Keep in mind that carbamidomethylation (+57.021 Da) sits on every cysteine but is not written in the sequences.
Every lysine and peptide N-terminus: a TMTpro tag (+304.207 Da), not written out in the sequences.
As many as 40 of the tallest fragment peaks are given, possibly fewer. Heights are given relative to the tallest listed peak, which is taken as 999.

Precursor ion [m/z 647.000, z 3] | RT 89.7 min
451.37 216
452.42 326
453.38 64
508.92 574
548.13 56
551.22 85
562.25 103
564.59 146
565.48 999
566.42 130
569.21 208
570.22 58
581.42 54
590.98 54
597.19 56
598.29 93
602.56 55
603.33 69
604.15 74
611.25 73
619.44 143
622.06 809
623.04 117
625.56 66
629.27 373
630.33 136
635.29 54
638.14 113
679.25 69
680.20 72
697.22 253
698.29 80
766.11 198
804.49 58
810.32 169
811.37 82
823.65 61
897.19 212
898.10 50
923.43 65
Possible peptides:
1. SDPSIVLLLQCDM[Oxidation]Q - 0.90
Formula: C76[13C]7H140N18[15N]2O28S2 | Calculated mass: 1937.9763 Da | Share of listed intensity explained: 66% | Organism: Homo sapiens | Residues whose order the peaks leave open: S1-I5
Explained peaks: y4+ (569.21); y5+ (697.22); y6+ (810.32); y7+ (923.43); b5+ (804.49); b6++ (452.42); b7++ (508.92); b8++ (565.48); b9++ (622.06); b11++ (766.11); b12++ (823.65); b13++ (897.19); y4-H2O+ (551.22); y5-H2O+ (679.25); y5-NH3+ (680.20); y4+ iso1 (570.22); y5+ iso1 (698.29); y6+ iso1 (811.37)

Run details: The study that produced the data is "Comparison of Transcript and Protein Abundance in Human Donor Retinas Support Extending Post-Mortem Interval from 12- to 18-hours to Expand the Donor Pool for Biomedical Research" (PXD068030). The sample analysed here came from Homo sapiens. The sample: material: retina (macular punch inferior to fovea); mixed in multiplex: post-mortem interval 12 h and 18 h, 7 donors; fraction: high pH fraction 23% acetonitrile. Digestion enzyme: trypsin. The mass spectrometer used was Orbitrap Eclipse, with CID as the fragmentation method. Expect fragment mass errors of up to 0.5 m/z.